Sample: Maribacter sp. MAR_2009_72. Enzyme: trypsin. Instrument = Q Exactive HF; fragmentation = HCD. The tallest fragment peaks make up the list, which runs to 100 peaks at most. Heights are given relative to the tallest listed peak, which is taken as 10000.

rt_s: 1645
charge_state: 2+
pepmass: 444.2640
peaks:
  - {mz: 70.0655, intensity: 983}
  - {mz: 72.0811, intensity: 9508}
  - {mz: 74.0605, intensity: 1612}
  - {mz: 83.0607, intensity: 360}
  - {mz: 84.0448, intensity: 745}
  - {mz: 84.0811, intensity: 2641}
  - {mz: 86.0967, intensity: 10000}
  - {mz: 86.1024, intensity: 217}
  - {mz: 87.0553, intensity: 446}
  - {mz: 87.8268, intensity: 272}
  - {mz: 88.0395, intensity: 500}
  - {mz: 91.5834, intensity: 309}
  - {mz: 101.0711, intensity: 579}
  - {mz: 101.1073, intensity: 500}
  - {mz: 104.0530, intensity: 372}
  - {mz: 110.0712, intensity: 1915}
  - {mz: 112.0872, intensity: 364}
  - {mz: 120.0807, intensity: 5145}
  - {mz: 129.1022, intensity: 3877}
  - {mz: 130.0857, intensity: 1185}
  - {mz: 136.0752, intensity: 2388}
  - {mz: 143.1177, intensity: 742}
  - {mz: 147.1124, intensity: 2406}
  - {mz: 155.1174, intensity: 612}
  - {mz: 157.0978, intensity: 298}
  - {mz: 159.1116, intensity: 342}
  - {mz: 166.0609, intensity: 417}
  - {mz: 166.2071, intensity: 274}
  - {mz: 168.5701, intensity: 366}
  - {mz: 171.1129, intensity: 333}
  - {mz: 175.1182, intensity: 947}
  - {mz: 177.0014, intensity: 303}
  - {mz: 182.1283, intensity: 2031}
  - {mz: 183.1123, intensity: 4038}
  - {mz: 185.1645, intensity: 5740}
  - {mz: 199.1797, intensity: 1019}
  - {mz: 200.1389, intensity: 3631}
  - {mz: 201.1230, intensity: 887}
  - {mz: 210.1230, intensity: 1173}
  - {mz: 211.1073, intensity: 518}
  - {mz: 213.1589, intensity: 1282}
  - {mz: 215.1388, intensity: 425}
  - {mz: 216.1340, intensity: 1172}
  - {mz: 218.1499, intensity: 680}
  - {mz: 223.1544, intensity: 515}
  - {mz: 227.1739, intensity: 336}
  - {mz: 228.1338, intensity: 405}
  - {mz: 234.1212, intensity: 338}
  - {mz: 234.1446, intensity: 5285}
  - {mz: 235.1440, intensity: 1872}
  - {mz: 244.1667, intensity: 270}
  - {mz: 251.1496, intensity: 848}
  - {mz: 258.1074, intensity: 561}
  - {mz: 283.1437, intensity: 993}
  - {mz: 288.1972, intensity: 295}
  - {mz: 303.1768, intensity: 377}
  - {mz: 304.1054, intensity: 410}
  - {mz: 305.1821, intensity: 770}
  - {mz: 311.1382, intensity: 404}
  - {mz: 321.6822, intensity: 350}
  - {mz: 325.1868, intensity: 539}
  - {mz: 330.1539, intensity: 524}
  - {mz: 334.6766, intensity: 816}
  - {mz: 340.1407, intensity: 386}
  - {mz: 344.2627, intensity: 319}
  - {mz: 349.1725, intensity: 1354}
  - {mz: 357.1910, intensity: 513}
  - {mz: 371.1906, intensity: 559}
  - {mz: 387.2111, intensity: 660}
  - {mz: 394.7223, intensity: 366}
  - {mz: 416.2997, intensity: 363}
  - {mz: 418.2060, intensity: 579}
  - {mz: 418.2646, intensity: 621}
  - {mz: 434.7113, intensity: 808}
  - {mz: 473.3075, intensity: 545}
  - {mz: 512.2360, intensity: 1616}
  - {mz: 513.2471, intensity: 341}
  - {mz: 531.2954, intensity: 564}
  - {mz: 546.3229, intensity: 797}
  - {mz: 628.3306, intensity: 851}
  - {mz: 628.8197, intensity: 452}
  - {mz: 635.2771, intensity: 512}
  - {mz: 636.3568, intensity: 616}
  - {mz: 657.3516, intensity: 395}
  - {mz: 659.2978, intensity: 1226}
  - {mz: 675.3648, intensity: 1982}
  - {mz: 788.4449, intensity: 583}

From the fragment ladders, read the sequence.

The precursor ion at m/z 444.2640 carries charge 2+, so its neutral mass is 886.513 Da.

y ladder from the C-terminus, baseline water + proton = 19.018:
y1 147.1124: +128.0946 = K
y2 234.1446: +87.0322 = S
y3 305.1821: +71.0375 = A
y4 418.2646: +113.0825 = L/I
y5 546.3229: +128.0583 = Q
y6 675.3648: +129.0419 = E
y7 788.4449: +113.0801 = L/I
End of the y ladder to MH+: 99.08 = V

The spectrum matches VLEQIASK, whose calculated mass is 886.512 Da. Telling L from I takes more than these masses.

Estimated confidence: 99%
Fragment ions:
mz,ion
72.0811,imm. V
84.0448,imm. E-H2O
84.0811,imm. K-NH3
86.0967,imm. L/I
101.0711,imm. Q
101.1073,imm. K
129.1022,y1-H2O
130.0857,y1-NH3
147.1124,y1
185.1645,a2
201.1230,y4-NH3^2
213.1589,b2
216.1340,y2-H2O
234.1446,y2
258.1074,int. EQ
305.1821,y3
371.1906,int. LEQ
418.2646,y4
546.3229,y5
657.3516,y6-H2O
675.3648,y6
788.4449,y7